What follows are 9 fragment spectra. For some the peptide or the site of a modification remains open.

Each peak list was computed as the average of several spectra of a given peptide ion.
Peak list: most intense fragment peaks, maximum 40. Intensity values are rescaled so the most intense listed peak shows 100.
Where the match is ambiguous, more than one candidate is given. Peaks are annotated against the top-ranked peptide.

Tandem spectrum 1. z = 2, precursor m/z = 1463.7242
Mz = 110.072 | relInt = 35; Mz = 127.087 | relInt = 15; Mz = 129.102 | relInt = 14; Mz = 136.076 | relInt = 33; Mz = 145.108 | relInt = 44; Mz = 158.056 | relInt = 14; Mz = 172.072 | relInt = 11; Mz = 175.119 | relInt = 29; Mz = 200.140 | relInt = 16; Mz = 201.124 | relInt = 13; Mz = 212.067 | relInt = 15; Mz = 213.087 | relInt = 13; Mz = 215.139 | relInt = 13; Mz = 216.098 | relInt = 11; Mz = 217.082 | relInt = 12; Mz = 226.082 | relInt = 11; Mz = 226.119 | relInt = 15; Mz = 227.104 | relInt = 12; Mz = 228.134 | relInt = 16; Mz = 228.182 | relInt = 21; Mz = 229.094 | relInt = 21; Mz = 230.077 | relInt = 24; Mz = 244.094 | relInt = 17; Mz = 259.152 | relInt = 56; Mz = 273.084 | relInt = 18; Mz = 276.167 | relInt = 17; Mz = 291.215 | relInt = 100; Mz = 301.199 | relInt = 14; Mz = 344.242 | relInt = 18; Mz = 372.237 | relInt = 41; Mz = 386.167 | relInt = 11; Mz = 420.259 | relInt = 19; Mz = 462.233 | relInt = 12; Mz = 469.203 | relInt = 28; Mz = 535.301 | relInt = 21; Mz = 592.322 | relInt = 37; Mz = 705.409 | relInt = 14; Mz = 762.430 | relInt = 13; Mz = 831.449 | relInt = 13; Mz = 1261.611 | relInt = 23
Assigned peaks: immonium Y at 136.076; intact tag at 145.108; y1 at 175.119; internal-GLG at 228.134; b1 at 259.152; y2 at 276.167; a2 at 344.242; b2 at 372.237; y4 at 462.233; b3 at 535.301; b4 at 592.322; b5 at 705.409; b6 at 762.430; b7-H2O at 831.449; y12 at 1261.611
Top hit: (itraq4)-NIYGLGSLFVNNNDGTNNSNIVGETR
How sure: 90%

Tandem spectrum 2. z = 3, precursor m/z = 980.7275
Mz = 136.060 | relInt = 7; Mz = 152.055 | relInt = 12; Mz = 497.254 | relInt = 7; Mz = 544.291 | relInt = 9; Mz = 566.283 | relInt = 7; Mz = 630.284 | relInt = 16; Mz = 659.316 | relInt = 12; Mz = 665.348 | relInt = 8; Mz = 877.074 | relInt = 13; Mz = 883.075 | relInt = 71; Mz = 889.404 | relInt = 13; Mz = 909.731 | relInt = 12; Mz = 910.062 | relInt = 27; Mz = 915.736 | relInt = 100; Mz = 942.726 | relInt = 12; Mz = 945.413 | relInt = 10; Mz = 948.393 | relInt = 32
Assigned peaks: y4 at 497.254; b3 at 544.291; y5-H3PO4 at 566.283; b11++ at 630.284; b4 at 659.316; y6-H3PO4 at 665.348; y8-H3PO4 at 945.413
Top hit: (itraq4)-RQDDATGAGQDS(ph)ENEVS(ph)LVS(ph)GHQR
How sure: 80%
Other possibilities: (itraq4)-RQDDAT(ph)GAGQDSENEVS(ph)LVS(ph)GHQR (5%); anything else (15%)
The peaks do not settle the modification site.

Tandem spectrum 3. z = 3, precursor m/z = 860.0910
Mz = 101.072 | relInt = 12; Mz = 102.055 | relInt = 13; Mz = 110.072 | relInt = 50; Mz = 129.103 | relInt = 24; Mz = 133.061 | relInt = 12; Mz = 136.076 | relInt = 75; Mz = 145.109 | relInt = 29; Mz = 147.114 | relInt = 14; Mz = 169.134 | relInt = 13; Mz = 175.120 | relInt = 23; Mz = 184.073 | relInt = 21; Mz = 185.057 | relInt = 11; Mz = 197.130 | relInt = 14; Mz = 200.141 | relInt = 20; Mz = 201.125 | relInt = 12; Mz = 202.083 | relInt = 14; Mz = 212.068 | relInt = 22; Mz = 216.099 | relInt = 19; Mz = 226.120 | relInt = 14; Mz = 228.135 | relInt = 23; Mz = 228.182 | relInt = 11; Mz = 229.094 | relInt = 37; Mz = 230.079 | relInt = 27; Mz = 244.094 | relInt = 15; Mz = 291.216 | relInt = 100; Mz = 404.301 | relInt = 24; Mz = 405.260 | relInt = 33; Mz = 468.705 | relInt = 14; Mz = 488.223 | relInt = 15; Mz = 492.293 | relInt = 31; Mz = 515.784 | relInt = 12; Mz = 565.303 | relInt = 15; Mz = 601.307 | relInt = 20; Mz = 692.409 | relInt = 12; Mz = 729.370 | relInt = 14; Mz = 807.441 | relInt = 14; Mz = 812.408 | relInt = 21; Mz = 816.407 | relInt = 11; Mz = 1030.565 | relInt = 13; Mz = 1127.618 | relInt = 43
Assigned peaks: immonium Q at 101.072; intact tag at 145.109; y1 at 291.216; y2 at 405.260; b3 at 488.223; y3 at 492.293; b4 at 601.307; y5 at 692.409; b5 at 729.370; y6 at 807.441; b6 at 816.407
Top hit: (itraq4)-NDNIQSAINNSNDNLDSISNK(itraq4)
How sure: 90%

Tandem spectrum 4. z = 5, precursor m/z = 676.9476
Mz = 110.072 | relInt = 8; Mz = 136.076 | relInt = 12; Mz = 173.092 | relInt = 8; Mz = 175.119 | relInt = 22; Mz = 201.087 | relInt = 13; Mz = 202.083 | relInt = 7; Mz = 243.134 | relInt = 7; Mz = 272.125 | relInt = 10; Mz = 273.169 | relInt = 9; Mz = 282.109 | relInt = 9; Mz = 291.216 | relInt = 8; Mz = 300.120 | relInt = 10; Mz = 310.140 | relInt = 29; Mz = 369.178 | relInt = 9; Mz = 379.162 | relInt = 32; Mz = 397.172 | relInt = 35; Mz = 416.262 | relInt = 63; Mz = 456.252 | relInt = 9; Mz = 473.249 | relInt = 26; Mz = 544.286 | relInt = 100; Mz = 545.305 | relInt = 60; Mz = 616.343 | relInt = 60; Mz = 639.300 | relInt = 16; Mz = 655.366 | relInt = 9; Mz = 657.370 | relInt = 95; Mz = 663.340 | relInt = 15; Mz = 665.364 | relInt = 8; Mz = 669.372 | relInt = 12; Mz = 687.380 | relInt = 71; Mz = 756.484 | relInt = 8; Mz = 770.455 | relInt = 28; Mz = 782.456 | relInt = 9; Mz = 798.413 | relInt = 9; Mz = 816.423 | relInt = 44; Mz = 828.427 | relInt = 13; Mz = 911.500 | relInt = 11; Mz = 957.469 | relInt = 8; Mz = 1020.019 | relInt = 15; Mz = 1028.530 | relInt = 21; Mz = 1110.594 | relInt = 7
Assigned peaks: immonium H at 110.072; immonium Y at 136.076; internal-AE-CO at 173.092; y1 at 175.119; internal-AE at 201.087; internal-SN at 202.083; internal-LE at 243.134; internal-AEA at 272.125; b1 at 273.169; internal-PDS-H2O at 282.109; internal-PDS at 300.120; internal-PPD at 310.140; internal-PPDS at 397.172; y4 at 416.262; y9-H2O++ at 456.252; b3 at 473.249; b4 at 544.286; y5 at 545.305; y6 at 616.343; internal-PPDSLE at 639.300; b5 at 657.370; y13++ at 663.340; y7-H2O at 669.372; y7 at 687.380; b6 at 770.455; y8-H2O at 798.413; y8 at 816.423; y9-H2O at 911.500; b17-NH3++ at 1020.019; b17++ at 1028.530
Top hit: (itraq4)-QAEAILSNQEYTLAHLEPPDSLEAAEAGIR
How sure: 90%

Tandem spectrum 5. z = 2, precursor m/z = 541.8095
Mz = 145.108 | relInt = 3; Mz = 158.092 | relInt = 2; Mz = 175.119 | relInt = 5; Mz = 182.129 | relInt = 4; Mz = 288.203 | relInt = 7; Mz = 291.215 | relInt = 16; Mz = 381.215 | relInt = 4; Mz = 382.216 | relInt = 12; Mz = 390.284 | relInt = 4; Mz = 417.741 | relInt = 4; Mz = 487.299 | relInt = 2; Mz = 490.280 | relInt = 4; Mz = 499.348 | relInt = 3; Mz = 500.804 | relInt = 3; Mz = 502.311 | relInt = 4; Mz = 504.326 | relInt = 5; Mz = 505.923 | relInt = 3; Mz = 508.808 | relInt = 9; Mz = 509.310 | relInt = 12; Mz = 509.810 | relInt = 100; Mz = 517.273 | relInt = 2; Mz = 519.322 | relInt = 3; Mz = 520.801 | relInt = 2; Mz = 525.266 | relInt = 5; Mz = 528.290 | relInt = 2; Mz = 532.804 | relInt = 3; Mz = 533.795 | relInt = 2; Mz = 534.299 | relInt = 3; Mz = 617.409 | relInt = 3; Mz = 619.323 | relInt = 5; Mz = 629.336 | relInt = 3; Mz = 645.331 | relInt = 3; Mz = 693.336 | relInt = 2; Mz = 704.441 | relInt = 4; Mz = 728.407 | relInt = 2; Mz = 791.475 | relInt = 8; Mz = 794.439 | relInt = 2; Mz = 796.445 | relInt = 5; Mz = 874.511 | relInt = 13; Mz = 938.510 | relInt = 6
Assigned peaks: intact tag at 145.108; y1 at 291.215; y2 at 390.284; y3-NH3 at 487.299; y3 at 504.326; prec-CH4SO++ at 509.810; prec-H2O++ at 532.804; y4 at 617.409; b5-CH4SO at 629.336; b5 at 693.336; y5 at 704.441; b6-CH4SO at 728.407; y6 at 791.475
Top hit: (itraq4)-M(ox)SSLNVK(itraq4)
How sure: 99%

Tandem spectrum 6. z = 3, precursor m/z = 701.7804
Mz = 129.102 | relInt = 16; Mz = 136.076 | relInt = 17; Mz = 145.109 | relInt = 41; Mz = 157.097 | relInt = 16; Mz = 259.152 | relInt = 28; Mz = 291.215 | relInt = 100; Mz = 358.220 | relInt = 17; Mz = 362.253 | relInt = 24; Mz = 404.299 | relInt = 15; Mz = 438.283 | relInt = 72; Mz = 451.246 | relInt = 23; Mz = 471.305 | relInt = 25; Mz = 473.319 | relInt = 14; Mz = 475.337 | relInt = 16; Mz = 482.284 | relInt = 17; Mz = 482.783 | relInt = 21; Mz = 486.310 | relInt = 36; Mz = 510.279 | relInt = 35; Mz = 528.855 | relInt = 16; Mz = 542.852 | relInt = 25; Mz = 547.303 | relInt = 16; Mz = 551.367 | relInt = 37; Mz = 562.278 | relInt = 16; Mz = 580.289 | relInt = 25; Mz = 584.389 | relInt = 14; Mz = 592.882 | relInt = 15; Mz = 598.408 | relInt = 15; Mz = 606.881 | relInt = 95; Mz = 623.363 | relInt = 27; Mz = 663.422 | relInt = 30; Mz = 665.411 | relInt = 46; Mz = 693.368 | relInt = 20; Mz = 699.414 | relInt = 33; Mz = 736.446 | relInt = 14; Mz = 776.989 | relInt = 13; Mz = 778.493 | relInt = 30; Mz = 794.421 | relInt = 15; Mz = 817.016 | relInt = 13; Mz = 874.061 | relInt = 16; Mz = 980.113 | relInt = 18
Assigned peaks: intact tag at 145.109; b1 at 259.152; y1 at 291.215; b2 at 358.220; y2 at 438.283; b3 at 471.305; b6++ at 486.310; b7++ at 542.852; y3 at 551.367; b4 at 584.389; b8++ at 606.881; b9++ at 663.422; y4 at 665.411; b5 at 699.414; b11++ at 776.989; y5 at 778.493; y11++ at 817.016
Top hit: (itraq4)-NVLLDK(itraq4)IQILNLFK(itraq4)
How sure: 99%

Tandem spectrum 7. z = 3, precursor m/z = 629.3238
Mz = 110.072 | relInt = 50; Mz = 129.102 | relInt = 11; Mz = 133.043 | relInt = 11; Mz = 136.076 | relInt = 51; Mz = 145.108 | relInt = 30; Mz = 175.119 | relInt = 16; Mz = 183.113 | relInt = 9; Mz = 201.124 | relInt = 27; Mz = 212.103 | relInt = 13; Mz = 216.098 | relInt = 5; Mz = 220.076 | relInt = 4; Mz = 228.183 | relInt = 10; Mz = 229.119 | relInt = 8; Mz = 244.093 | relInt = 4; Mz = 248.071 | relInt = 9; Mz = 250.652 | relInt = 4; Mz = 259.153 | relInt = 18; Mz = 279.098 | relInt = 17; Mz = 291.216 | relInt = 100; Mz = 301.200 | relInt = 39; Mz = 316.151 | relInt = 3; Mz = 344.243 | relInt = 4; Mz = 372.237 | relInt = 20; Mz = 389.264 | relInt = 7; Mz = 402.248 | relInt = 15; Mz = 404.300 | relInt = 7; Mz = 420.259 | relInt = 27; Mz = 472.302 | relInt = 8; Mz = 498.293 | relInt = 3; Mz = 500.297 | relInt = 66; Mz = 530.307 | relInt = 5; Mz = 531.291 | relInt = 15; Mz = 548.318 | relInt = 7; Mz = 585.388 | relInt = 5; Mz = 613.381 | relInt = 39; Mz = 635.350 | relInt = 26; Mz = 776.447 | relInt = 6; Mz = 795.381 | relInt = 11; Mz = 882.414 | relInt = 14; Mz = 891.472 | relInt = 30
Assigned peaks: immonium C(cam) at 133.043; immonium Y at 136.076; intact tag at 145.108; internal-IS-H2O at 183.113; internal-IS at 201.124; internal-SQ at 216.098; internal-SC(cam)-CO at 220.076; internal-DI at 229.119; internal-SC(cam) at 248.071; b1 at 259.153; internal-YD at 279.098; y1 at 291.216; internal-DIS at 316.151; a2 at 344.243; b2 at 372.237; y2-H2O at 402.248; y2 at 420.259; a3 at 472.302; b3 at 500.297; y3-H2O at 530.307; y3-NH3 at 531.291; y3 at 548.318; a4 at 585.388; b4 at 613.381; y4 at 635.350; b5 at 776.447; y5 at 795.381; y6 at 882.414; b6 at 891.472
Top hit: (itraq4)-NIQIYDISC(cam)SQEK(itraq4)
How sure: 99%

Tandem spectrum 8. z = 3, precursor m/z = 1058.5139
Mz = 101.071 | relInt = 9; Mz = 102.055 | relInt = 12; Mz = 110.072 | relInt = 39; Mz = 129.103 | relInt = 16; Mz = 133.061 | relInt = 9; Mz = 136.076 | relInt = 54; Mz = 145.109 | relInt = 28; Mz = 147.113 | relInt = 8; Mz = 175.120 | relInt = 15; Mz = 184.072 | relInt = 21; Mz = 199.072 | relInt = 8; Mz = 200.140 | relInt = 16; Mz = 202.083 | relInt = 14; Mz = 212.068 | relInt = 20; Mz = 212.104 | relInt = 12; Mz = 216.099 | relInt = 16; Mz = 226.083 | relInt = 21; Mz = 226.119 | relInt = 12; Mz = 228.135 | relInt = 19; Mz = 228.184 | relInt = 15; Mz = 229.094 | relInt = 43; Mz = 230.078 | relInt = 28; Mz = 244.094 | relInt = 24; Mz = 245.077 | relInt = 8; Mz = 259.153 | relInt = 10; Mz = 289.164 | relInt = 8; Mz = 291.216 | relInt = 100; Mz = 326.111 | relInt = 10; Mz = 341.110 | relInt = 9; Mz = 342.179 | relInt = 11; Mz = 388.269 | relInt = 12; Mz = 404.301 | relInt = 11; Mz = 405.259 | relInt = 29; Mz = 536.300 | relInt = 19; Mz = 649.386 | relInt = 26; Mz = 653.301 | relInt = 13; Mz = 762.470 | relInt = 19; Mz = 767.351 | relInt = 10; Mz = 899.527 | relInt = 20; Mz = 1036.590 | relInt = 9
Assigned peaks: immonium Q at 101.071; immonium E at 102.055; immonium H at 110.072; immonium Y at 136.076; intact tag at 145.109; internal-NS-H2O at 184.072; internal-IN-CO at 200.140; internal-NS at 202.083; internal-NT at 216.099; internal-NE-H2O at 226.083; internal-IN at 228.135; internal-NN at 229.094; internal-NE at 244.094; b2 at 289.164; y1 at 291.216; y2 at 405.259; y3 at 536.300; y4 at 649.386; b5 at 653.301; y5 at 762.470; b6 at 767.351; y6 at 899.527; y7 at 1036.590
Top hit: (itraq4)-SGSYNNSNNNEEINTQNIHHIIMNK(itraq4)
How sure: 90%

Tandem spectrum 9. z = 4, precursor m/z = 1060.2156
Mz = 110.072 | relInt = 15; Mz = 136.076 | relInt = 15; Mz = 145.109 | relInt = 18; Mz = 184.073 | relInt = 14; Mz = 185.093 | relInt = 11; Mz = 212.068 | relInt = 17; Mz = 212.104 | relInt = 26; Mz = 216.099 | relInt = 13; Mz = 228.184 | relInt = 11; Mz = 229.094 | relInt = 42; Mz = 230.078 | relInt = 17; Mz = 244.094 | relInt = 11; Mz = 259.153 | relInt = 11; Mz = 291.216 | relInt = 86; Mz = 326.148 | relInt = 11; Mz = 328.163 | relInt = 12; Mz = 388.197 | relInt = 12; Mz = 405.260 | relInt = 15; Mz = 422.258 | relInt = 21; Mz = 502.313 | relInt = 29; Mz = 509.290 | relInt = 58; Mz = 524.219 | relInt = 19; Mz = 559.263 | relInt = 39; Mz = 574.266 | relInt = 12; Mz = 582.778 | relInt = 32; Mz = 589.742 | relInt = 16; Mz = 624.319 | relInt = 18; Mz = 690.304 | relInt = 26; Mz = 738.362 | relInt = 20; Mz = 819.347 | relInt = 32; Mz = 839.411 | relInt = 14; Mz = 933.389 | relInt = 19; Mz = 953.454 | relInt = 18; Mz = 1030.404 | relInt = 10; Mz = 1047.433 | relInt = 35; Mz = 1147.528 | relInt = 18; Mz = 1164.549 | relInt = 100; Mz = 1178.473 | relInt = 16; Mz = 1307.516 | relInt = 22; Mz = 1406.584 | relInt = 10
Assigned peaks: intact tag at 145.109; internal-PN at 212.104; internal-NT at 216.099; internal-NN at 229.094; internal-ND at 230.078; internal-EN at 244.094; b1 at 259.153; y1 at 291.216; internal-PNN at 326.148; internal-VNN at 328.163; b2 at 388.197; y2 at 422.258; y3 at 509.290; b4 at 559.263; y9-NH3++ at 574.266; y9++ at 582.778; y4 at 624.319; b5 at 690.304; y5 at 738.362; b6 at 819.347; y6 at 839.411; b7 at 933.389; y7 at 953.454; b8-NH3 at 1030.404; b8 at 1047.433; y9-NH3 at 1147.528; y9 at 1164.549; b9 at 1178.473; b10 at 1307.516; b11 at 1406.584
Top hit: (itraq4)-NEGNMENNMEVNNVNNNNQINDNNSVPNNTNDSMK(itraq4)
How sure: 99%

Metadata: Species sampled: Plasmodium falciparum. Note that fragmentation was by HCD.